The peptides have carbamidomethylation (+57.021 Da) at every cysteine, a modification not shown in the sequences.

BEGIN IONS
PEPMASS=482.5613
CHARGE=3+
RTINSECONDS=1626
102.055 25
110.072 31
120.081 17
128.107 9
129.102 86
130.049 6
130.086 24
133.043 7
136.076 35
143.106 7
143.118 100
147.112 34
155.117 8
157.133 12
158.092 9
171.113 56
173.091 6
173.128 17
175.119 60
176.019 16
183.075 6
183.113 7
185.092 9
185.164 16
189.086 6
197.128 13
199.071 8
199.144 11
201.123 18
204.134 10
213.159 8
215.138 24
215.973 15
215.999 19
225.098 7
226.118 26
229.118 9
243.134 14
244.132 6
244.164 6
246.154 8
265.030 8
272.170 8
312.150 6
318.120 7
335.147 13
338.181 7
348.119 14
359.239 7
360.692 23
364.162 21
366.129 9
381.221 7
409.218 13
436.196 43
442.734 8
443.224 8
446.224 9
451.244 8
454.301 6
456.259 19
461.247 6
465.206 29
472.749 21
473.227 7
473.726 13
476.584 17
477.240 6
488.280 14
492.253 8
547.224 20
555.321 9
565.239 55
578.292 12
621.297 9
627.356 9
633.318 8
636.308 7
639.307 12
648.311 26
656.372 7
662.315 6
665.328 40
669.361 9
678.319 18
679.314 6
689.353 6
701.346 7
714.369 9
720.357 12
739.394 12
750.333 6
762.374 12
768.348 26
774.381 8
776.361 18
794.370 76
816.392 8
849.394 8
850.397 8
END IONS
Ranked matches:
* ISHATEELETCR [99%]
Modified residues: only the fixed ones
Error: +0.3 ppm
Backbone bonds with an ion: 9 of 11
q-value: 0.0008
Source protein: Melanoma inhibitory activity protein 2 (Mia2, Q91ZV0)
Location: 1016-1027
Protein's organism: Mus musculus
Observed mass: 1444.662 Da
Residues the ladder does not order: I1-S2, T5-E6
Fragment ions:
  175.119 y1
  335.147 y2
  436.196 y3
  565.239 y4
  678.319 y5
  201.123 b2
  338.181 b3
  409.218 b4
  639.307 b6
  768.348 b7
  158.092 y1-NH3
  318.120 y2-NH3
  547.224 y4-H2O
  183.113 b2-H2O
  492.253 b5-H2O
  621.297 b6-H2O
  750.333 b7-H2O
  173.128 a2
  381.221 a4
  102.055 Imm-E
  110.072 Imm-H
  133.043 Imm-C(cam)

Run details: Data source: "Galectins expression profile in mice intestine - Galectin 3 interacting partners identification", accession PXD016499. Taxonomy: Mus musculus. Sample details: strain: C57BL/6; material: jejunum enterocytes. Digestion enzyme: trypsin. Fragmentation used: HCD.